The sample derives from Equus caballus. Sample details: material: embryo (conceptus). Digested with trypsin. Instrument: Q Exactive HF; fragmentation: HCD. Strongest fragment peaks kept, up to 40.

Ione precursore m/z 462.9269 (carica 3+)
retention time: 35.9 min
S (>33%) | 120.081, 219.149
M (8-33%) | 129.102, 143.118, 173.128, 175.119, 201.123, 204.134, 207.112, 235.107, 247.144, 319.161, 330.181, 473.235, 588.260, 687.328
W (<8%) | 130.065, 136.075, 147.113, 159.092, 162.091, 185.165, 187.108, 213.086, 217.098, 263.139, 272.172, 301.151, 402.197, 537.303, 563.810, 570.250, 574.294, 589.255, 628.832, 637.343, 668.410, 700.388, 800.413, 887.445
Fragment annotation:
m/z 175.12: y(1)
m/z 574.29: y(4)
m/z 563.81: y(8)^2+
m/z 637.34: y(9)^2+
m/z 700.39: b(5)
m/z 628.83: y(9)-NH3^2+
m/z 120.08: immonium F
m/z 159.09: immonium W
Putative peptide: LFRPWLNID[+57.0215]R
Probability: 70%